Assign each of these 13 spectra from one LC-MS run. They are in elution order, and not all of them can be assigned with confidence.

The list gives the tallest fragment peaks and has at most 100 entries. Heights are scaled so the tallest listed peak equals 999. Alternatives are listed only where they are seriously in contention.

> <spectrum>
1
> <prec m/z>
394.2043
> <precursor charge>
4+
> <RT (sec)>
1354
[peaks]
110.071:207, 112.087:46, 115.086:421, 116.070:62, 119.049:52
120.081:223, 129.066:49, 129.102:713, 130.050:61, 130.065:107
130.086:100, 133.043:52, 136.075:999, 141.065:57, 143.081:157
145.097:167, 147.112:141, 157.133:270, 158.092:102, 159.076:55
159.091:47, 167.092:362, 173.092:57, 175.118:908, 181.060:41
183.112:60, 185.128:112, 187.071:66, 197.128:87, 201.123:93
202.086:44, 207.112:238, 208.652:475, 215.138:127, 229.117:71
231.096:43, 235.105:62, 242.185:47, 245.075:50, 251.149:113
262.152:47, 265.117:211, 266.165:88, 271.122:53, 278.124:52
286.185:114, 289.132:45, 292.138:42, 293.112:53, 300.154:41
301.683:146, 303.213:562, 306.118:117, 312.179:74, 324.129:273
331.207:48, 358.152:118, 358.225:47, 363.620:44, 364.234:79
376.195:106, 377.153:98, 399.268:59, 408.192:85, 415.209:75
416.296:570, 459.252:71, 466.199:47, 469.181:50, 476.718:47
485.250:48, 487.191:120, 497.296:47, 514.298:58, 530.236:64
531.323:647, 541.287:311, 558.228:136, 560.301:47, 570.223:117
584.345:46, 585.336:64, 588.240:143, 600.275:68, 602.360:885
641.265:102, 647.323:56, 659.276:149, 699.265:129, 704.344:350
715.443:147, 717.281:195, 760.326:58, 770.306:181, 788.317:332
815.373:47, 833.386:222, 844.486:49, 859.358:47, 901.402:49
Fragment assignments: 175.118 is y1 | 303.213 is y2 | 416.296 is y3 | 208.652 is y3^2 | 531.323 is y4 | 266.165 is y4^2 | 602.360 is y5 | 301.683 is y5^2 | 715.443 is y6 | 358.225 is y6^2 | 844.486 is y7 | 143.081 is b2 | 466.199 is b4 | 859.358 is b7 | 158.092 is y1-NH3 | 286.185 is y2-NH3 | 399.268 is y3-NH3 | 514.298 is y4-NH3 | 584.345 is y5-H2O | 585.336 is y5-NH3 | 115.086 is a2 | 157.133 is IA-CO internal | 159.076 is AD-CO internal | 185.128 is IA internal | 187.071 is AD internal | 201.123 is DI-CO internal | 229.117 is DI internal | 231.096 is TE internal | 242.185 is IK internal | 265.117 is YT internal | 300.154 is IAD internal | 306.118 is EH[+57.0215]-H2O internal | 324.129 is EH[+57.0215] internal | 358.152 is H[+57.0215]Y internal | 469.181 is EH[+57.0215]Y-H2O internal | 487.191 is EH[+57.0215]Y internal | 558.228 is AEH[+57.0215]Y internal | 588.240 is EH[+57.0215]YT internal | 110.071 is immonium H | 112.087 is immonium R-NH3 | 136.075 is immonium Y
Assignment: AAEH[+57.0215]YTEIADIKR
Confidence in the match: 35%
Other candidates: [+57.0215]-AAEHYTEIADIKR (25%); AAE[+57.0215]HYTEIADIKR (15%)

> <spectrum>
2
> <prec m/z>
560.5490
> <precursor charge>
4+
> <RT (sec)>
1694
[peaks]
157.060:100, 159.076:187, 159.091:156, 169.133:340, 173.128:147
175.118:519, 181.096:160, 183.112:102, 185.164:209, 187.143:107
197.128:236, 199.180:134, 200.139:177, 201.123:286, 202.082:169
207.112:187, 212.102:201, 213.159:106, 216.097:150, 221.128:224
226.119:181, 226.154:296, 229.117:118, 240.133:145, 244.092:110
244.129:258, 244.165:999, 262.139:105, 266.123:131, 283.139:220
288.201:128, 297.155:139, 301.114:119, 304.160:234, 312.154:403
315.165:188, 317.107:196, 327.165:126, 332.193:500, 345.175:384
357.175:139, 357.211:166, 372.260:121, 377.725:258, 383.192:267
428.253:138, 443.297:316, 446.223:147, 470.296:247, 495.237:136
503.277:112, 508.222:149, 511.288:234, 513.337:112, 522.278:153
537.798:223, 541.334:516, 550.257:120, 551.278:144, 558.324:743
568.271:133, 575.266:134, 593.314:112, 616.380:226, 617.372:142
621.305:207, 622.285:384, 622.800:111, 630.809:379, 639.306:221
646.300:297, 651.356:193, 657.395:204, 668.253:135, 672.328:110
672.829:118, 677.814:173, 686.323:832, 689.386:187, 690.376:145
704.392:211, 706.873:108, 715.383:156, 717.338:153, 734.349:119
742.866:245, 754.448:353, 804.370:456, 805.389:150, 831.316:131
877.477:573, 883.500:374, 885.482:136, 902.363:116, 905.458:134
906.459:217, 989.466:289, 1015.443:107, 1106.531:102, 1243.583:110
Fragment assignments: 244.165 is y2 | 372.260 is y3 | 443.297 is y4 | 558.324 is y5 | 657.395 is y6 | 754.448 is y7 | 377.725 is y7^2 | 244.129 is b2 | 357.211 is b3 | 470.296 is b4 | 541.334 is b5 | 704.392 is b6 | 1106.531 is b9 | 1243.583 is b10 | 686.323 is b11^2 | 742.866 is b12^2 | 226.154 is y2-H2O | 226.119 is b2-H2O | 677.814 is b11-NH3^2 | 734.349 is b12-NH3^2 | 513.337 is a5 | 312.154 is PVD internal | 315.165 is DAK internal | 383.192 is PVDA internal | 508.222 is LAYC[+57.0215] internal | 511.288 is PVDAK internal
Assignment: KDLLAYC[+57.0215]NQHQIPVDAKPK at M+1
Confidence in the match: 99%
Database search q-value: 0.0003
Residues the ladder does not order: K1-D2, C7-Q9, P18-K19

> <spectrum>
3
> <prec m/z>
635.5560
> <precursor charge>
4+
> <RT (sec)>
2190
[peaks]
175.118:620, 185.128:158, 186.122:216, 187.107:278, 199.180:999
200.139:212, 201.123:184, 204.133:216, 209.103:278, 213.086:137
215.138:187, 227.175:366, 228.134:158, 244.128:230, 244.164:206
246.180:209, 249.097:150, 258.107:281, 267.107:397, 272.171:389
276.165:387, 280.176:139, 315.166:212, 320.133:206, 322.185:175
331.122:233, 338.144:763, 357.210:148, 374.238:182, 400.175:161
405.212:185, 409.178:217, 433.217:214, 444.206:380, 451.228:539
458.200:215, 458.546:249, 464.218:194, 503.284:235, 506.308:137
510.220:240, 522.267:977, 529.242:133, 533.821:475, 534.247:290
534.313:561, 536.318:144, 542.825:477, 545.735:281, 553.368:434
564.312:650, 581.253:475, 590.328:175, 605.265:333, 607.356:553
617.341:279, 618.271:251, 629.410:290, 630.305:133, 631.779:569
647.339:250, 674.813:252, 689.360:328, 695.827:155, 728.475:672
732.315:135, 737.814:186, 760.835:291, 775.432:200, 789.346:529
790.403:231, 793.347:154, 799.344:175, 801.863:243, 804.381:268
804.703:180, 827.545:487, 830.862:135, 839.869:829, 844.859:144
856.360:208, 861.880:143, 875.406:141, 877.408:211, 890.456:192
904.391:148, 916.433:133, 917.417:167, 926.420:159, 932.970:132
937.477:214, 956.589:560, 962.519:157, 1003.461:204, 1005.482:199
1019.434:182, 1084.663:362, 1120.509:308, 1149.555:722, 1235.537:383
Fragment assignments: 246.180 is y2 | 374.238 is y3 | 503.284 is y4 | 689.360 is y5 | 790.403 is y6 | 937.477 is y7 | 1149.555 is y9 | 877.408 is y14^2 | 804.381 is y20^3 | 695.827 is b12^2 | 464.218 is b12^3 | 801.863 is b14^2 | 875.406 is b15^2 | 357.210 is y3-NH3 | 916.433 is b8-NH3 | 793.347 is b14-NH3^2 | 917.417 is b16-NH3^2
Assignment: KTAAYGH[+57.0215]FGREDPDFTWEQVK
Confidence in the match: 15%
Other candidates: [+57.0215]-KTAAYGHFGREDPDFTWEQVK (10%); K[+57.0215]TAAYGHFGREDPDFTWEQVK (10%)

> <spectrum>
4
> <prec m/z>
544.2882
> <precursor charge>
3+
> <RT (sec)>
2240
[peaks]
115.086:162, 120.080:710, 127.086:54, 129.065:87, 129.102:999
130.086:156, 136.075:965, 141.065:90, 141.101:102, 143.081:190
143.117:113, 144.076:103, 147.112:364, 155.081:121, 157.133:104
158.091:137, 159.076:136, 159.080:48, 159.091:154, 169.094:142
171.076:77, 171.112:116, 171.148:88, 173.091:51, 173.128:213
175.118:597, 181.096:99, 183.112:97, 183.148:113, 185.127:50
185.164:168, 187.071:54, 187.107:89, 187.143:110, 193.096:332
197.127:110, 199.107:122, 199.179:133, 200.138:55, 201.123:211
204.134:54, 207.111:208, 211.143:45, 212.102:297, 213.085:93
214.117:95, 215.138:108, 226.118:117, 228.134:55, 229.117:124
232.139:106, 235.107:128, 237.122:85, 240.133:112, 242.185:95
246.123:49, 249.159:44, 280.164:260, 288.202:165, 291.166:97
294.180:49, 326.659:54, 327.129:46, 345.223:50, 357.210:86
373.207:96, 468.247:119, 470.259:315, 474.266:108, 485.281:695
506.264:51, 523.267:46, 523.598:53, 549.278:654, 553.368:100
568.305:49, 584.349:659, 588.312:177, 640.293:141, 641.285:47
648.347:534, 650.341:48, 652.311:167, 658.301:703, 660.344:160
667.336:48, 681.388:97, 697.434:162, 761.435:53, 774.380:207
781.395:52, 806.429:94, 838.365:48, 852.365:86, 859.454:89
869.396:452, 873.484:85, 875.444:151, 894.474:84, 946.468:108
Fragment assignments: 175.118 is y1 | 288.202 is y2 | 549.278 is y4 | 648.347 is y5 | 761.435 is y6 | 242.185 is b2 | 357.210 is b3 | 658.301 is b6 | 869.396 is b8 | 158.091 is y1-NH3 | 485.281 is y4-CH4SO | 584.349 is y5-CH4SO | 697.434 is y6-CH4SO | 199.107 is b4-NH3^2 | 640.293 is b6-H2O | 852.365 is b8-NH3 | 327.129 is DPN internal
Assignment: KLDGEDPNIVNM[+15.9949]LR at M+1
Confidence in the match: 90%
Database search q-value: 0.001
Residues the ladder does not order: K1-L2, G4-D6, P7-N8, N11-M12

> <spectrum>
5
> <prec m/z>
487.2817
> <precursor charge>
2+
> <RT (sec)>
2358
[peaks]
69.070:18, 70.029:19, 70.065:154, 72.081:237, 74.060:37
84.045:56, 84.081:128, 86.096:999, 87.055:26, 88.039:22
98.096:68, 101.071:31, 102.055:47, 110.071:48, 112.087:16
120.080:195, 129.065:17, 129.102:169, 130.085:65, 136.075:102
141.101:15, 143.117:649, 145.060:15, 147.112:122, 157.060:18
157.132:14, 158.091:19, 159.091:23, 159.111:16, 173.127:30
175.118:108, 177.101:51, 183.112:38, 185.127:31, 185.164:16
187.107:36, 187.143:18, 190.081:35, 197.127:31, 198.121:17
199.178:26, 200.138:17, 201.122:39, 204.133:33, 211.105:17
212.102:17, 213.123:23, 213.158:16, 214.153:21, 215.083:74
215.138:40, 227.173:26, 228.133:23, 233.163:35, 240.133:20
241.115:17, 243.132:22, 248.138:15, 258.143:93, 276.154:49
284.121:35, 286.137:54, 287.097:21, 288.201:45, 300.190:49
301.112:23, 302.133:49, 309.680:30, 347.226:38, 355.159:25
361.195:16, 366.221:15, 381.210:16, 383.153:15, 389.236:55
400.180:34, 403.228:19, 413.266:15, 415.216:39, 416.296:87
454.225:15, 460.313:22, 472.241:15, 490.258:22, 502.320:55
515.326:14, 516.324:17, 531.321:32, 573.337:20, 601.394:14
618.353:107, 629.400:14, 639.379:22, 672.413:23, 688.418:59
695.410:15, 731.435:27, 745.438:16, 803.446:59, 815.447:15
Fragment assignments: 147.112 is y1 | 276.154 is y2 | 389.236 is y3 | 502.320 is y4 | 601.394 is y5 | 688.418 is y6 | 803.446 is y7 | 286.137 is b2 | 472.241 is b4 | 129.102 is y1-H2O | 130.085 is y1-NH3 | 355.159 is b3-H2O | 454.225 is b4-H2O | 143.117 is a1 | 258.143 is a2 | 159.111 is SV-CO internal | 185.164 is VL-CO internal | 187.107 is SV internal | 199.178 is LL-CO internal | 213.158 is VL internal | 215.138 is LE-CO internal | 227.173 is LL internal | 243.132 is LE internal | 284.121 is DSV-H2O internal | 300.190 is SVL internal | 302.133 is DSV internal | 415.216 is DSVL internal | 72.081 is immonium V | 84.045 is immonium E-H2O | 84.081 is immonium K-NH3 | 86.096 is immonium L/I | 88.039 is immonium D | 102.055 is immonium E
Assignment: [+57.0215]-LDSVLLEK
Confidence in the match: 75%

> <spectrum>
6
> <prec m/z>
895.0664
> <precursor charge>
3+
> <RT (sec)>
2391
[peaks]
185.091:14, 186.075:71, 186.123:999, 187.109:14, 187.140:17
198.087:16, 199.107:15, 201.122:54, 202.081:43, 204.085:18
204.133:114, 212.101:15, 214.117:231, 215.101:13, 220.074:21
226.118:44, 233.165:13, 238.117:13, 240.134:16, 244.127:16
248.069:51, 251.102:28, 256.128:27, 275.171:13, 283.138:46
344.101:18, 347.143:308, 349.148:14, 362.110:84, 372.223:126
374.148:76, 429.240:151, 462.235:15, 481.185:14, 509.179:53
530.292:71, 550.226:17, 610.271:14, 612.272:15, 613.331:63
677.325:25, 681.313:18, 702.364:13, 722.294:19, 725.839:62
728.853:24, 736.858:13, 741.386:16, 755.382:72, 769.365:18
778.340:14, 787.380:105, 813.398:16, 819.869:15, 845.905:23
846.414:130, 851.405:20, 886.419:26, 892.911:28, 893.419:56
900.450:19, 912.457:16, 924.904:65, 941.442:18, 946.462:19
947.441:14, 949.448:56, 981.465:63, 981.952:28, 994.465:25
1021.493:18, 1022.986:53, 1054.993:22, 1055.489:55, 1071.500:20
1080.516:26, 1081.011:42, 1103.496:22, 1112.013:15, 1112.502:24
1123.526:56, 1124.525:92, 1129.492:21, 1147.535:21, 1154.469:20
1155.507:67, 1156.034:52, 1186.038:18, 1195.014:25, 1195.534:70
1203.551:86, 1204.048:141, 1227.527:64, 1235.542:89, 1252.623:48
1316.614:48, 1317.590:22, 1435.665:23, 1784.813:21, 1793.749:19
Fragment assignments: 204.133 is y2 | 275.171 is y3 | 372.223 is y4 | 429.240 is y5 | 530.292 is y6 | 677.325 is y7 | 1316.614 is y13 | 736.858 is y14^2 | 787.380 is y15^2 | 924.904 is y17^2 | 981.465 is y18^2 | 1054.993 is y19^2 | 1112.013 is y20^2 | 1155.507 is y21^2 | 1235.542 is y22^2 | 214.117 is b2 | 374.148 is b3 | 722.294 is b6 | 187.109 is y2-NH3 | 613.331 is y7-CH4SO | 741.386 is y8-CH4SO | 755.382 is y15-CH4SO^2 | 1784.813 is y17-CH4SO | 892.911 is y17-CH4SO^2 | 949.448 is y18-CH4SO^2 | 1022.986 is y19-CH4SO^2 | 1103.496 is y20-NH3^2 | 1123.526 is y21-CH4SO^2 | 186.123 is a2 | 202.081 is SN internal | 220.074 is C[+57.0215]S-CO internal | 226.118 is GPA internal | 238.117 is TGP-H2O internal | 248.069 is C[+57.0215]S internal | 256.128 is TGP internal | 283.138 is GPAG internal | 344.101 is C[+57.0215]SN-H2O internal | 349.148 is SNF internal | 362.110 is C[+57.0215]SN internal | 462.235 is SNFL internal | 509.179 is C[+57.0215]SNF internal | 893.419 is y17-CH4SO^2+i
Assignment: [+57.0215]-GVC[+57.0215]SNFLC[+57.0215]DTRPGEEVQM[+15.9949]TGPAGK
Confidence in the match: 60%
Other candidates: [+57.0215]-GVC[+57.0215]SNFLC[+57.0215]DTRP[+15.9949]GEEVQMTGPAGK (10%)

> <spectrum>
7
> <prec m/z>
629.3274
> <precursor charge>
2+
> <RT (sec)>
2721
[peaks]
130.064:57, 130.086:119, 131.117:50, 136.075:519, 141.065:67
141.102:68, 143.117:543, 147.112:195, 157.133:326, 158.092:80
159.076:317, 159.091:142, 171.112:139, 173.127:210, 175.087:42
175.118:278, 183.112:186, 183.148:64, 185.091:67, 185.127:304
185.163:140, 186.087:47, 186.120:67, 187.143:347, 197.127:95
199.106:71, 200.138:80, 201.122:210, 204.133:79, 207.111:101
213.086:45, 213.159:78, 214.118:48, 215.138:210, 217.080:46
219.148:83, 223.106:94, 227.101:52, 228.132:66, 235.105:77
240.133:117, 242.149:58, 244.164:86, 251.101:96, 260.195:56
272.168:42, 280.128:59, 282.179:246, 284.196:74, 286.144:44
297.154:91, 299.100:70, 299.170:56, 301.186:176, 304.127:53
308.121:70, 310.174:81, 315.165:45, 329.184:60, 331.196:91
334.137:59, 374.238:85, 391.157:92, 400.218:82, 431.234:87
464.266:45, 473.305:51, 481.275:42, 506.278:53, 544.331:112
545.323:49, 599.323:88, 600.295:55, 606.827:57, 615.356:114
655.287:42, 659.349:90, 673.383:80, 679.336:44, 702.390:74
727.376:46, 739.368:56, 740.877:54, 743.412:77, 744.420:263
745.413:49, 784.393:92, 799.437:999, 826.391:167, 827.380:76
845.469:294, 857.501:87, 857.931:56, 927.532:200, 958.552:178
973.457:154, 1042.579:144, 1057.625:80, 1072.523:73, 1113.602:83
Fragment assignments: 147.112 is y1 | 310.174 is y2 | 826.391 is y7 | 973.457 is y8 | 1072.523 is y9 | 185.127 is b2 | 284.196 is b3 | 130.086 is y1-NH3 | 157.133 is a2 | 136.075 is immonium Y
Assignment: AIVFSSNDIYK at M+1
Confidence in the match: 70%

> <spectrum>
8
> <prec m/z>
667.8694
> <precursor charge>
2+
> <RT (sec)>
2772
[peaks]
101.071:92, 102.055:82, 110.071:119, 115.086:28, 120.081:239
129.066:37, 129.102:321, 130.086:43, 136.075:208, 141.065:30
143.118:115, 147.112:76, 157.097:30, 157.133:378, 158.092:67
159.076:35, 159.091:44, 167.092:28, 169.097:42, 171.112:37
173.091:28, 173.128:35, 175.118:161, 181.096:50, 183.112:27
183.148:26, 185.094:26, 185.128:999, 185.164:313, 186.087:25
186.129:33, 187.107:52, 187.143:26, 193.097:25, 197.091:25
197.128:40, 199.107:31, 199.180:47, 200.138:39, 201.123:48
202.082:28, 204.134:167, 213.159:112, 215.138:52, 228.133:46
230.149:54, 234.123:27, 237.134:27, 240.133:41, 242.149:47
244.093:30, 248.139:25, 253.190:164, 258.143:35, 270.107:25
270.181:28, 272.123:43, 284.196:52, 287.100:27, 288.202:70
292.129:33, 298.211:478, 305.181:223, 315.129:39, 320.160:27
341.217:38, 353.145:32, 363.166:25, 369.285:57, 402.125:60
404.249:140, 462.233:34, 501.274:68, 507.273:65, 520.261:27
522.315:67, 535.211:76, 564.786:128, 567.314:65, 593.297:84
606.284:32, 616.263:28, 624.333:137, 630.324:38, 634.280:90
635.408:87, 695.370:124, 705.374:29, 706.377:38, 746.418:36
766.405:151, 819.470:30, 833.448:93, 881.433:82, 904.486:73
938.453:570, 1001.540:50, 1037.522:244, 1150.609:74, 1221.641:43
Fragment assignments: none
Assignment: no peptide assigned

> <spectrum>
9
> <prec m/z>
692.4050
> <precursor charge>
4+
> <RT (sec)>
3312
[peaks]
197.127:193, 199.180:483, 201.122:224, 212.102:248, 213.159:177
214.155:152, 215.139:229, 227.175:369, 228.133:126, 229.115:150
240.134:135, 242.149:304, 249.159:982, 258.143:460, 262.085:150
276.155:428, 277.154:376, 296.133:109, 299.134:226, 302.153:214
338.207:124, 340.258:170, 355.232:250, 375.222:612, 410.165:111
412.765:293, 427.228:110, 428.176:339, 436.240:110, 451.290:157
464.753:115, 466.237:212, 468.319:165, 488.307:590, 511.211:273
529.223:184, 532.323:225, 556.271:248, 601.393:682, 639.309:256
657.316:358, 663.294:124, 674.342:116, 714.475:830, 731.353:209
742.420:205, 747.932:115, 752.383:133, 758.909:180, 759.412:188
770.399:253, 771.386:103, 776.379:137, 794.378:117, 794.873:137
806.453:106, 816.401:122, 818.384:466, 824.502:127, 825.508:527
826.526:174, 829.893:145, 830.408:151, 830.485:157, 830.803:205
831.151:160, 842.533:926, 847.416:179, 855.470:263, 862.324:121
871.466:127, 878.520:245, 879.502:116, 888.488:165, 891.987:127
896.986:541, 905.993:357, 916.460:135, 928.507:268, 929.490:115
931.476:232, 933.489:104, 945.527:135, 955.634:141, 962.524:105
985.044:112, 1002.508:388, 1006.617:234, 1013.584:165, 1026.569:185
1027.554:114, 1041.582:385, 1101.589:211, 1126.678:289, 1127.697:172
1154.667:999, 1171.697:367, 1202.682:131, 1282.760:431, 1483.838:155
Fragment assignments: 276.155 is y2 | 375.222 is y3 | 488.307 is y4 | 601.393 is y5 | 714.475 is y6 | 842.533 is y7 | 1483.838 is y14 | 742.420 is y14^2 | 830.485 is y23^3 | 277.154 is b2 | 532.323 is b4 | 436.240 is b7^2 | 928.507 is b8 | 464.753 is b8^2 | 1041.582 is b9 | 1154.667 is b10 | 1282.760 is b11 | 855.470 is b16^2 | 905.993 is b17^2 | 962.524 is b18^2 | 1026.569 is b19^2 | 258.143 is y2-H2O | 825.508 is y7-NH3 | 412.765 is y7-H2O^2 | 896.986 is b17-H2O^2 | 249.159 is a2 | 1013.584 is a9 | 1126.678 is a10 | 197.127 is TI-H2O internal | 199.180 is LI-CO internal | 212.102 is PN internal | 213.159 is LV internal | 214.155 is IQ-CO internal | 215.139 is TI internal | 227.175 is LI internal | 242.149 is IQ internal | 299.134 is PGGS internal | 340.258 is ILL internal | 355.232 is IQI internal | 428.176 is PGGSE internal | 468.319 is IQIL internal | 529.223 is PGGSET internal
Assignment: YLVRPNQGLIKPGGSETIQILLVEK at M+1
Confidence in the match: 99%
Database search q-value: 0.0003
Residues the ladder does not order: Y1-L2, V3-R4, P5-Q7, P12-E16, E24-K25

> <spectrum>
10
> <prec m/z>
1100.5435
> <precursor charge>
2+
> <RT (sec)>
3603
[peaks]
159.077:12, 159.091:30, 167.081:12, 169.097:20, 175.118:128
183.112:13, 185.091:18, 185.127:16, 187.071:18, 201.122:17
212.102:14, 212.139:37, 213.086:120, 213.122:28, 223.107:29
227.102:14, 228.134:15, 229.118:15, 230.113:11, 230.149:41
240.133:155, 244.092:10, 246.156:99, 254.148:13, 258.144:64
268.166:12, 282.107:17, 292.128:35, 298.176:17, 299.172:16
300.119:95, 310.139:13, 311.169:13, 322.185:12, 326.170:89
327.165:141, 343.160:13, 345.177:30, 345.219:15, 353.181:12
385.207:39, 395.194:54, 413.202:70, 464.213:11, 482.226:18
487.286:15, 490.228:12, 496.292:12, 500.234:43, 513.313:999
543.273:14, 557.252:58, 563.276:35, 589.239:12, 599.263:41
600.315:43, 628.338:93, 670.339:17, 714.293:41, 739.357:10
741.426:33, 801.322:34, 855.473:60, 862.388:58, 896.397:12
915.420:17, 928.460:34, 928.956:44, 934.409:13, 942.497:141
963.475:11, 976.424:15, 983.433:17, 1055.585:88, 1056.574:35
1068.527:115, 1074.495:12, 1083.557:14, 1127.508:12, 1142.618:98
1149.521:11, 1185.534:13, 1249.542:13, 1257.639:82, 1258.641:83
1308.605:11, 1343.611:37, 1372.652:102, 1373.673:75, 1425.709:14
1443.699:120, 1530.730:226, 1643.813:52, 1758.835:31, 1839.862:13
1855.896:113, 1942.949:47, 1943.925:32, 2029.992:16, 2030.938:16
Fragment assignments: 175.118 is y1 | 246.156 is y2 | 345.219 is y3 | 513.313 is y5 | 628.338 is y6 | 741.426 is y7 | 855.473 is y8 | 942.497 is y9 | 1055.585 is y10 | 1142.618 is y11 | 1257.639 is y12 | 1372.652 is y13 | 1443.699 is y14 | 1530.730 is y15 | 1643.813 is y16 | 1758.835 is y17 | 1855.896 is y18 | 928.460 is y18^2 | 1942.949 is y19 | 2029.992 is y20 | 258.144 is b2 | 345.177 is b3 | 557.252 is b5 | 670.339 is b6 | 496.292 is y5-NH3 | 1425.709 is y14-H2O | 963.475 is y19-NH3^2 | 240.133 is b2-H2O | 327.165 is b3-H2O | 739.357 is b7-H2O | 230.149 is a2 | 159.077 is SA internal | 167.081 is SP-H2O internal | 169.097 is PA internal | 183.112 is LS-H2O internal | 185.091 is SP internal | 187.071 is AD internal | 201.122 is LS internal | 213.086 is PD internal | 228.134 is NL internal | 229.118 is DL internal | 268.166 is PAV internal | 282.107 is SPD-H2O internal | 300.119 is SPD internal | 326.170 is PDL internal | 343.160 is NLD internal | 413.202 is SPDL internal | 599.263 is PDLSAD internal | 928.956 is y18^2+i | 1258.641 is y12+i
Assignment: [+57.0215]-ISSPDLSADDSLSNLDPAVAR
Confidence in the match: 85%
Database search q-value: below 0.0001
Residues the ladder does not order: P17-A18

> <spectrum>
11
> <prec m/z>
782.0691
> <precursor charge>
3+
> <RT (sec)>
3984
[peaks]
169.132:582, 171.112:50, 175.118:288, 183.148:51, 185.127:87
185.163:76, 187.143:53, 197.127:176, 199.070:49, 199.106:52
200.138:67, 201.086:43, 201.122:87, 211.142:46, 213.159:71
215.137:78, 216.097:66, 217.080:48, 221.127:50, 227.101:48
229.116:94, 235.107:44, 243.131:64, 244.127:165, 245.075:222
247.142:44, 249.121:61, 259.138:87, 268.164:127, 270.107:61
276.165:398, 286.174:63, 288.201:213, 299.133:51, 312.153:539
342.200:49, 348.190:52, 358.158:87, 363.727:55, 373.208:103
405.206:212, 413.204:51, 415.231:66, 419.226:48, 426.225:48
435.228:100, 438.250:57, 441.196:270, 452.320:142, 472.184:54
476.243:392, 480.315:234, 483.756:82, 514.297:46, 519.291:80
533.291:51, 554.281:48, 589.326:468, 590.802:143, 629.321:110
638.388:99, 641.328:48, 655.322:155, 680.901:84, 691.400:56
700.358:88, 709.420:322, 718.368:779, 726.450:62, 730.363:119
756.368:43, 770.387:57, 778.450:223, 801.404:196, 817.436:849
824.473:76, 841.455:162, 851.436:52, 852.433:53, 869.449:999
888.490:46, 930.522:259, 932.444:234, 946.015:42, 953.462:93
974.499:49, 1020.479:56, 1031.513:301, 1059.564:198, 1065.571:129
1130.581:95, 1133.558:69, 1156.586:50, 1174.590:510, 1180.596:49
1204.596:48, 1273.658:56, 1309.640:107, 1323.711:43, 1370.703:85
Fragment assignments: 175.118 is y1 | 276.165 is y2 | 405.206 is y3 | 476.243 is y4 | 589.326 is y5 | 718.368 is y6 | 817.436 is y7 | 930.522 is y8 | 1059.564 is y9 | 1174.590 is y10 | 1273.658 is y11 | 1370.703 is y12 | 171.112 is b1 | 415.231 is b3 | 259.138 is y2-NH3 | 700.358 is y6-H2O | 1156.586 is y10-H2O | 312.153 is PVD internal | 342.200 is ELV internal | 358.158 is DEL internal | 441.196 is PVDE internal | 472.184 is C[+57.0215]PVD internal | 554.281 is PVDEL internal
Assignment: [+57.0215]-LLMAVGTAC[+57.0215]PVDELVEIAETR
Confidence in the match: 80%
Other candidates: LLM[+57.0215]AVGTAC[+57.0215]PVDELVEIAETR (5%)

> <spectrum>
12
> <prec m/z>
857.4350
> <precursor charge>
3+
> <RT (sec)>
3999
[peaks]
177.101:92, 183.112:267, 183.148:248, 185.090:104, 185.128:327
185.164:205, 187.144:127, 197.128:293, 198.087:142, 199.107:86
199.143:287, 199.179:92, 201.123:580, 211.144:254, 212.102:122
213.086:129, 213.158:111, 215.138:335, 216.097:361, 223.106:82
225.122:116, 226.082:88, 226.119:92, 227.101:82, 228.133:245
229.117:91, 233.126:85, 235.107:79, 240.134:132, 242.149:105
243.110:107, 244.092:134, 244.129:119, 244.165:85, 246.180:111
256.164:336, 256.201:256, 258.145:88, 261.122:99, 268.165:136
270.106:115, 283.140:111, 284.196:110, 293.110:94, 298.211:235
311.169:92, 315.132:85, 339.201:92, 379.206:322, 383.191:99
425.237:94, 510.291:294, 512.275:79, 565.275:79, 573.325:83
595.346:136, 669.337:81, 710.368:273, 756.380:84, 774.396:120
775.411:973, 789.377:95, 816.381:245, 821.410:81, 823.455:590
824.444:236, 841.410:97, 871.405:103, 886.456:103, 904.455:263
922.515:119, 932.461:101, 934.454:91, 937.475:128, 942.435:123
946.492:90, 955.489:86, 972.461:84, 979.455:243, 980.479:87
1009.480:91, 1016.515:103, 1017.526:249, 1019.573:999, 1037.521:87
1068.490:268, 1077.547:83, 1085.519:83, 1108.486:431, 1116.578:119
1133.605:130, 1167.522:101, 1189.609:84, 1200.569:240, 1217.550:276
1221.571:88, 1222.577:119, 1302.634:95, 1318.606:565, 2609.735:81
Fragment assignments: 246.180 is y2 | 595.346 is y5 | 710.368 is y6 | 823.455 is y7 | 922.515 is y8 | 1019.573 is y9 | 510.291 is y9^2 | 1133.605 is y10 | 199.143 is b2 | 256.164 is b3 | 816.381 is b8 | 979.455 is b9 | 1108.486 is b10 | 1221.571 is b11 | 1116.578 is y10-NH3 | 669.337 is b7-H2O | 228.133 is GLG internal | 311.169 is NPV internal | 425.237 is PVLD internal | 1222.577 is b11+i
Assignment: VVGLGM[+15.9949]NEYELSQNPVLDSYVVK at M+1
Confidence in the match: 99%
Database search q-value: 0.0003
Residues the ladder does not order: L4-E8, S12-Q13, S19-V21, V22-K23

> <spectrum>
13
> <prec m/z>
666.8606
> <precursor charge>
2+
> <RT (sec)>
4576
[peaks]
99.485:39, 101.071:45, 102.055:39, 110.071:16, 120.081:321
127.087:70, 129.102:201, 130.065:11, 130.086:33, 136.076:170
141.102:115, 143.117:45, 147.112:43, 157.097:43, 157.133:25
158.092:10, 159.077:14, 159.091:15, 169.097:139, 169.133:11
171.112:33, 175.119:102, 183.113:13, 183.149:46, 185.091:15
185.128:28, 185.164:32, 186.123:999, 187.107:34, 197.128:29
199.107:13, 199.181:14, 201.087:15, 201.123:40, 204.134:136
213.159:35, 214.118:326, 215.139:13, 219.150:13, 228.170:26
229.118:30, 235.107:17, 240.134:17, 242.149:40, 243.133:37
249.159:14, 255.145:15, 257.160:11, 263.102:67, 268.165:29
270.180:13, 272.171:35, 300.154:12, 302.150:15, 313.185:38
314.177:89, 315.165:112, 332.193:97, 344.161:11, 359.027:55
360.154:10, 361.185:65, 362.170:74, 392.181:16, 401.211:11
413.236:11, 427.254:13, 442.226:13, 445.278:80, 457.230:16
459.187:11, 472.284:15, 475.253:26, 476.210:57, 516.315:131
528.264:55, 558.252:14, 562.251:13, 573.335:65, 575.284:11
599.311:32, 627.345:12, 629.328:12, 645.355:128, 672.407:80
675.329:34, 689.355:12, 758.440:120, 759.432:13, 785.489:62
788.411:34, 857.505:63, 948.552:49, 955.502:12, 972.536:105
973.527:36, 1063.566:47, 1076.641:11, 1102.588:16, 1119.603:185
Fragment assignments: none
Assignment: none found

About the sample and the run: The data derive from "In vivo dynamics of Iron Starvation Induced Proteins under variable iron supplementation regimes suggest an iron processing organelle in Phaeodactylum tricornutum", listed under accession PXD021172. The sample is from Phaeodactylum tricornutum. Experimental condition: material: cells. Digestion protease: trypsin. The experiment used Q Exactive Plus as its mass spectrometer.